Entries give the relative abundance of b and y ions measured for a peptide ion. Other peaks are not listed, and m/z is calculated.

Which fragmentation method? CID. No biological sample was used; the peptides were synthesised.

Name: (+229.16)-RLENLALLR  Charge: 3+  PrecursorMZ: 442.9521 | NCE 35
520.327,999 b(7)²⁺ | 585.408,460 y(5)
576.869,410 b(8)²⁺ | 472.324,380 y(4)
463.785,320 b(6)²⁺ | 401.287,230 y(3)
314.703,220 b(3)²⁺ | 175.119,180 y(1)
414.751,130 y(7)²⁺ | 428.266,130 b(5)²⁺
371.724,120 b(4)²⁺ | 699.451,120 y(6)
288.203,70 y(2) | 1039.646,60 b(7)
193.639,50 b(1)²⁺ | 926.562,50 b(6)
236.666,20 y(4)²⁺ | 250.181,10 b(2)²⁺
386.271,10 b(1) | 828.494,10 y(7)
941.578,10 y(8)

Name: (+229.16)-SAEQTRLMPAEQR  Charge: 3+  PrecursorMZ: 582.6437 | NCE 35
722.377,999 b(11)²⁺ | 303.178,410 y(2)
786.406,290 b(12)²⁺ | 657.856,230 b(10)²⁺
600.310,190 y(5) | 451.748,160 b(6)²⁺
615.325,160 y(10)²⁺ | 517.282,140 b(3)
573.811,90 b(8)²⁺ | 731.350,90 y(6)
844.435,90 y(7) | 551.295,70 y(9)²⁺
645.341,70 b(4) | 300.659,40 y(5)²⁺
503.257,40 y(4) | 508.290,40 b(7)²⁺
715.364,40 y(12)²⁺ | 175.119,30 y(1)
388.239,30 b(2) | 622.337,30 b(9)²⁺
746.388,20 b(5) | 252.132,10 y(4)²⁺
317.202,10 b(1) | 432.220,10 y(3)
679.846,10 y(11)²⁺ | 1146.614,10 b(8)

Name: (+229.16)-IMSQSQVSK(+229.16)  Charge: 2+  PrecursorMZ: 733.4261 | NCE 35
1123.598,999 y(8) | 992.557,689 y(7)
777.467,559 y(5) | 463.308,519 y(2)
689.385,470 b(4) | 1003.544,470 b(7)
690.435,380 y(4) | 376.276,370 y(1)
474.295,360 b(2) | 561.327,360 b(3)
562.376,360 y(3) | 343.254,340 b(1)
904.476,330 b(6) | 905.525,300 y(6)
1090.576,230 b(8) | 776.417,170 b(5)
345.721,20 y(4)²⁺ | 496.782,20 y(7)²⁺

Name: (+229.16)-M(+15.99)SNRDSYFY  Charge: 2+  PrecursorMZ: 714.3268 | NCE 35
623.790,999 b(8)²⁺ | 425.208,632 b(5)²⁺
578.281,321 b(3) | 550.256,253 b(7)²⁺
1051.448,195 y(8) | 329.150,172 y(2)
377.206,103 b(1) | 1099.504,103 b(7)
964.416,92 y(7) | 468.724,80 b(6)²⁺
849.409,80 b(5) | 850.373,57 y(6)
367.694,34 b(4)²⁺ | 579.245,34 y(4)
936.441,23 b(6) | 1246.572,23 b(8)
464.238,11 b(2) | 492.213,11 y(3)
734.382,11 b(4)

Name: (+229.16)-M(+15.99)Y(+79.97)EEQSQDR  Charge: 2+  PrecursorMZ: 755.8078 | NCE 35
1336.497,999 b(8) | 633.295,829 y(5)
505.237,589 y(4) | 878.320,549 b(4)
1006.379,470 b(5) | 1134.410,310 y(8)
418.204,270 y(3) | 762.338,230 y(6)
749.278,180 b(3) | 377.206,130 b(1)
891.380,130 y(7) | 620.235,120 b(2)
1093.411,120 b(6) | 1221.470,120 b(7)
567.709,110 y(8)²⁺ | 290.146,90 y(2)
446.194,40 y(7)²⁺ | 253.122,20 y(4)²⁺
317.151,20 y(5)²⁺

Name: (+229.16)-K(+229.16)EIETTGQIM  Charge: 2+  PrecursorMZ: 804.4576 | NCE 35
673.390,999 b(8)²⁺ | 729.932,689 b(9)²⁺
609.361,70 b(7)²⁺ | 716.471,70 b(2)
580.850,40 b(6)²⁺ | 958.597,40 b(4)
530.326,30 b(5)²⁺ | 1059.645,30 b(5)
587.428,20 b(1) | 829.555,20 b(3)
1217.714,20 b(7) | 1345.773,20 b(8)
650.318,10 y(6) | 1160.693,10 b(6)

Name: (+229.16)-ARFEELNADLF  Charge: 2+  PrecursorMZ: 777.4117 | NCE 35
638.330,999 b(9)²⁺ | 694.872,753 b(10)²⁺
580.817,104 b(8)²⁺ | 545.298,65 b(7)²⁺
1275.653,52 b(9) | 431.735,39 b(5)²⁺
733.419,39 b(4) | 862.462,39 b(5)
301.207,26 b(1) | 975.546,26 b(6)
1089.589,26 b(7) | 1160.626,26 b(8)
488.277,13 b(6)²⁺

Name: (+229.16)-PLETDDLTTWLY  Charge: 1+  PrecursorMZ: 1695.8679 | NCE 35
1514.794,999 b(11) | 900.451,589 b(6)
1401.710,380 b(10) | 1215.631,300 b(9)
1013.535,290 b(7) | 785.424,280 b(5)
1114.583,270 b(8) | 569.350,70 b(3)
670.397,40 b(4) | 1127.526,20 y(9)

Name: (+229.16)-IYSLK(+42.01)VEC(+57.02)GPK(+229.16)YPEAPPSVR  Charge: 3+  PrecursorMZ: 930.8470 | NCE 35
1083.089,999 b(14)²⁺ | 970.042,809 b(12)²⁺
1118.608,769 b(15)²⁺ | 626.362,729 y(6)
843.945,679 y(13)²⁺ | 1224.643,659 y(19)²⁺
852.457,649 y(8) | 888.510,649 b(11)²⁺
555.325,480 y(5) | 735.419,400 y(11)²⁺
876.539,380 b(5) | 1104.650,370 b(7)
1143.112,360 y(18)²⁺ | 908.467,330 y(14)²⁺
763.930,320 y(12)²⁺ | 958.001,300 y(15)²⁺
975.608,270 b(6) | 1043.054,270 y(16)²⁺
1308.711,230 b(19)²⁺ | 1015.521,220 y(9)
343.254,180 b(1) | 506.318,170 b(2)
593.350,150 b(3) | 706.434,130 b(4)
1321.702,80 b(9) | 1264.681,70 b(8)
1469.831,70 y(11) | 458.272,60 y(4)
1099.596,60 y(17)²⁺ | 755.405,40 y(7)
1167.134,40 b(16)²⁺ | 1686.884,40 y(13)
438.773,30 b(5)²⁺ | 1018.568,30 b(13)²⁺
1372.779,30 y(10) | 1526.853,30 y(12)
508.264,20 y(9)²⁺ | 661.355,20 b(9)²⁺
686.893,20 y(10)²⁺ | 1259.177,20 b(18)²⁺
1815.926,20 y(14) | 361.219,10 y(3)
378.206,10 y(7)²⁺ | 488.307,10 b(6)²⁺
709.881,10 b(10)²⁺ | 1215.661,10 b(17)²⁺
1914.995,10 y(15) | 1939.076,10 b(12)

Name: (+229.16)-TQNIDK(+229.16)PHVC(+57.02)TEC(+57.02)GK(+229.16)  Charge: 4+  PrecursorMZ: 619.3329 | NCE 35
579.848,999 b(6)²⁺ | 593.328,809 y(3)
696.904,739 b(8)²⁺ | 558.634,729 y(10)³⁺
801.430,519 b(5) | 433.297,509 y(2)
464.938,470 b(8)³⁺ | 681.345,400 b(13)³⁺
551.305,310 b(10)³⁺ | 497.961,280 b(9)³⁺
722.370,250 y(4) | 746.438,250 b(9)²⁺
823.418,240 y(5) | 628.374,210 b(7)²⁺
983.449,200 y(6) | 541.762,180 y(7)²⁺
658.818,160 y(9)²⁺ | 610.292,130 y(8)²⁺
297.168,120 y(3)²⁺ | 941.498,120 b(12)²⁺
584.987,110 b(11)³⁺ | 596.976,110 y(11)³⁺
1082.517,100 y(7) | 376.276,90 y(1)
573.319,80 b(3) | 459.276,60 b(2)
686.403,50 b(4) | 492.228,40 y(6)²⁺
826.453,30 b(10)²⁺ | 331.218,20 b(1)
894.961,20 y(11)²⁺ | 361.689,10 y(4)²⁺
700.352,10 b(14)³⁺ | 837.447,10 y(10)²⁺